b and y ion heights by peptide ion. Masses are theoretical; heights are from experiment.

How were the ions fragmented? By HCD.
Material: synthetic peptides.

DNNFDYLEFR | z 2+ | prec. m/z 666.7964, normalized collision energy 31
mz = 842.4043, y = 100.00, ion = y6
mz = 727.3774, y = 77.00, ion = y5
mz = 230.0771, y = 56.98, ion = b2
mz = 989.4727, y = 50.98, ion = y7
mz = 322.1874, y = 49.00, ion = y2
mz = 564.3140, y = 43.99, ion = y4
mz = 451.2299, y = 36.01, ion = y3
mz = 1103.5156, y = 32.01, ion = y8
mz = 344.1201, y = 21.00, ion = b3
mz = 175.1190, y = 16.00, ion = y1
mz = 491.1885, y = 6.00, ion = b4

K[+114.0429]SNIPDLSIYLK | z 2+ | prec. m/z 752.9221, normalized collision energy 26
mz = 948.5400, y = 100.00, ion = y8
mz = 557.3042, y = 52.98, ion = b4
mz = 1175.6670, y = 18.01, ion = y10
mz = 330.1772, y = 9.00, ion = b2
mz = 1061.6241, y = 9.00, ion = y9
mz = 423.2602, y = 8.00, ion = y3
mz = 444.2201, y = 8.00, ion = b3
mz = 1262.6991, y = 7.00, ion = y11
mz = 736.4603, y = 5.00, ion = y6
mz = 1082.5841, y = 5.00, ion = b9
mz = 147.1128, y = 4.00, ion = y1
mz = 260.1969, y = 4.00, ion = y2
mz = 1245.6473, y = 4.00, ion = b10
mz = 623.3763, y = 3.00, ion = y5
mz = 882.4680, y = 3.00, ion = b7
mz = 1358.7314, y = 3.00, ion = b11
mz = 536.3442, y = 2.00, ion = y4
mz = 769.3839, y = 2.00, ion = b6
mz = 851.4873, y = 2.00, ion = y7
mz = 969.5000, y = 2.00, ion = b8
mz = 654.3569, y = 1.00, ion = b5

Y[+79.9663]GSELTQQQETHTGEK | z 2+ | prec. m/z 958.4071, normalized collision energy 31
mz = 1286.5972, y = 100.00, ion = y11
mz = 1057.4908, y = 54.98, ion = y9
mz = 929.4323, y = 47.00, ion = y8
mz = 1185.5494, y = 43.99, ion = y10
mz = 434.2245, y = 41.99, ion = y4
mz = 672.3311, y = 41.99, ion = y6
mz = 571.2834, y = 36.01, ion = y5
mz = 801.3737, y = 36.01, ion = y7
mz = 333.1768, y = 32.01, ion = y3
mz = 700.3442, y = 30.00, ion = y12^2
mz = 517.1330, y = 27.00, ion = b4
mz = 388.0904, y = 25.00, ion = b3
mz = 1399.6812, y = 25.00, ion = y12
mz = 301.0584, y = 21.00, ion = b2
mz = 630.2171, y = 20.00, ion = b5
mz = 643.8022, y = 18.01, ion = y11^2
mz = 764.8655, y = 16.00, ion = y13^2
mz = 836.8923, y = 15.00, ion = y15^2
mz = 731.2648, y = 12.00, ion = b6
mz = 147.1128, y = 11.00, ion = y1
mz = 808.3815, y = 11.00, ion = y14^2
mz = 859.3234, y = 5.00, ion = b7
mz = 987.3819, y = 5.00, ion = b8
mz = 276.1554, y = 3.00, ion = y2

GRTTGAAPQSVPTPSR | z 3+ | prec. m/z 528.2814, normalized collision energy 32
mz = 557.3042, y = 100.00, ion = y5
mz = 615.3209, y = 60.99, ion = b7
mz = 743.4046, y = 16.00, ion = y7
mz = 279.1557, y = 9.00, ion = y5^2
mz = 359.2037, y = 9.00, ion = y3
mz = 544.2838, y = 8.00, ion = b6
mz = 927.4643, y = 7.00, ion = b10
mz = 464.2358, y = 6.00, ion = b10^2
mz = 484.7616, y = 6.00, ion = y9^2
mz = 656.3726, y = 5.00, ion = y6
mz = 356.6905, y = 4.00, ion = b8^2
mz = 1026.5327, y = 4.00, ion = b11
mz = 420.7198, y = 3.00, ion = b9^2
mz = 460.2514, y = 3.00, ion = y4
mz = 840.4323, y = 3.00, ion = b9
mz = 175.1190, y = 2.00, ion = y1
mz = 308.1641, y = 2.00, ion = b7^2
mz = 712.3737, y = 2.00, ion = b8
mz = 871.4632, y = 2.00, ion = y8
mz = 513.7700, y = 1.00, ion = b11^2
mz = 968.5160, y = 1.00, ion = y9

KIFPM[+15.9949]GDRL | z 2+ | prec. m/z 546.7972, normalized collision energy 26
mz = 704.3396, y = 100.00, ion = y6
mz = 851.4080, y = 95.02, ion = y7
mz = 426.2076, y = 40.99, ion = y7^2
mz = 964.4921, y = 37.99, ion = y8
mz = 389.2547, y = 29.00, ion = b3
mz = 242.1863, y = 16.00, ion = b2
mz = 352.6734, y = 16.00, ion = y6^2
mz = 288.2030, y = 8.00, ion = y2
mz = 481.2498, y = 5.00, ion = b8^2
mz = 805.3913, y = 4.00, ion = b7
mz = 460.2514, y = 3.00, ion = y4
mz = 607.2868, y = 3.00, ion = y5
mz = 482.7497, y = 2.00, ion = y8^2
mz = 633.3429, y = 1.00, ion = b5

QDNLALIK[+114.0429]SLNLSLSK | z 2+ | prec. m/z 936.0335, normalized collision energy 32
mz = 1103.6418, y = 100.00, ion = y9
mz = 861.5040, y = 75.00, ion = y8
mz = 1216.7260, y = 72.02, ion = y10
mz = 1329.8101, y = 64.99, ion = y11
mz = 1400.8472, y = 50.98, ion = y12
mz = 358.1357, y = 49.00, ion = b3
mz = 661.3879, y = 32.01, ion = y6
mz = 434.2609, y = 31.01, ion = y4
mz = 244.0928, y = 27.00, ion = b2
mz = 234.1448, y = 25.00, ion = y2
mz = 471.2198, y = 20.00, ion = b4
mz = 542.2569, y = 18.99, ion = b5
mz = 655.3409, y = 18.01, ion = b6
mz = 774.4720, y = 16.00, ion = y7
mz = 347.2289, y = 15.00, ion = y3
mz = 547.3450, y = 13.00, ion = y5
mz = 1513.9312, y = 8.00, ion = y13
mz = 147.1128, y = 7.00, ion = y1
mz = 608.8666, y = 6.00, ion = y10^2
mz = 665.4086, y = 5.00, ion = y11^2
mz = 768.4250, y = 5.00, ion = b7
mz = 552.3246, y = 4.00, ion = y9^2
mz = 700.9272, y = 4.00, ion = y12^2
mz = 1010.5629, y = 3.00, ion = b8

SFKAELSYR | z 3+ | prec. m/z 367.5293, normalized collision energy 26
mz = 425.2143, y = 100.00, ion = y3
mz = 563.2824, y = 35.01, ion = b5
mz = 433.7402, y = 30.00, ion = y7^2
mz = 338.1823, y = 27.00, ion = y2
mz = 434.2398, y = 21.00, ion = b4
mz = 738.3781, y = 21.00, ion = y6
mz = 538.2984, y = 18.99, ion = y4
mz = 507.2744, y = 15.00, ion = y8^2
mz = 175.1190, y = 11.00, ion = y1
mz = 667.3409, y = 7.00, ion = y5
mz = 213.1108, y = 6.00, ion = y3^2
mz = 235.1077, y = 4.00, ion = b2
mz = 282.1448, y = 4.00, ion = b5^2
mz = 676.3665, y = 4.00, ion = b6
mz = 269.6528, y = 2.00, ion = y4^2
mz = 363.2027, y = 2.00, ion = b3